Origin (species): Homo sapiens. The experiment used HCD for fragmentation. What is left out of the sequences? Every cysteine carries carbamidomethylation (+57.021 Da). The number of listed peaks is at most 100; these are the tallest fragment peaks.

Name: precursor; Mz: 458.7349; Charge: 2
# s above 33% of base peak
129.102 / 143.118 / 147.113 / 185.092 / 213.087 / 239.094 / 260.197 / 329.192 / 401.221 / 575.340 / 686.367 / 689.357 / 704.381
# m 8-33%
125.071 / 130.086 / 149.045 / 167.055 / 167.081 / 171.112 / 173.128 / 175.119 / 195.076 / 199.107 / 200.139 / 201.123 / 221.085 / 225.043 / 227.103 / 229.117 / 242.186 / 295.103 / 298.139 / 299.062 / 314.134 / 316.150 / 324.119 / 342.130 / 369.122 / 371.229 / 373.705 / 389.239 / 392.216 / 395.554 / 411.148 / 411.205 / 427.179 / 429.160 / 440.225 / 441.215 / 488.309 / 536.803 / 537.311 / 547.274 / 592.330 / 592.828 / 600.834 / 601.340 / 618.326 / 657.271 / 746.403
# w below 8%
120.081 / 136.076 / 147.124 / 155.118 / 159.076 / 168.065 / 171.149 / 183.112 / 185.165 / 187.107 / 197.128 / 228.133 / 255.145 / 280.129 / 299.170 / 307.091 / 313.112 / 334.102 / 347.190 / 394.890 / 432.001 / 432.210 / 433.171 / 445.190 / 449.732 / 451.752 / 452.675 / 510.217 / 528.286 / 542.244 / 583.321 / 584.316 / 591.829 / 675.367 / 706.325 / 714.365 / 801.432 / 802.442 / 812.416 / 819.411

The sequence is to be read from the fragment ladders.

Neutral precursor mass: 915.455 Da, from m/z 458.7349 at charge 2+.

Reading from the C-terminal end, the y series starts at water plus a proton (19.018):
y1 147.113: +128.095 = K
y2 260.197: +113.084 = L/I
y3 389.239: +129.042 = E
y4 488.309: +99.070 = V
y5 575.340: +87.031 = S
y6 704.381: +129.041 = E
y7 801.432: +97.051 = P
Gap from the last y ion to MH+: 115.03 = D

The b-ion series, read from the N-terminus, with a start of 1.007 (one proton):
b2 213.087: +212.080 = a gap that may be D + P (this step gives no order)
b3 342.130: +129.043 = E
b4 429.160: +87.030 = S
b6 657.271: +228.111 = a gap that may be D + L/I, or E + V, or M + P (this step gives no order)
From the final b ion to the full peptide (MH+, water subtracted): 241.18 = a gap that may be K + L/I (this step gives no order)

Spectrum assigned to DPESVELK (calc. 915.455 Da). The mass differences alone cannot distinguish L from I.

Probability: 99%
Ion assignments: y(1) 147.113; y(2) 260.197; y(3) 389.239; y(4) 488.309; y(5) 575.340; y(6) 704.381; y(7) 801.432; y(7)^2 401.221; b(2) 213.087; b(3) 342.130; b(4) 429.160; b(6) 657.271; y(1)-18 129.102; y(1)-17 130.086; y(2)-18 242.186; y(3)-18 371.229; y(6)-18 686.367; y(7)-18^2 392.216; b(2)-18 195.076; b(3)-18 324.119; b(4)-18 411.148; b(5)-18 510.217; a(2) 185.092; a(3) 314.134; precursor-18^2 449.732; internal-SV 187.107; internal-PE-28 199.107; internal-VE-28 201.123; internal-PE 227.103; internal-VE 229.117; internal-ESV-18 298.139; internal-ESV 316.150; internal-ESVE 445.190; internal-PESVE 542.244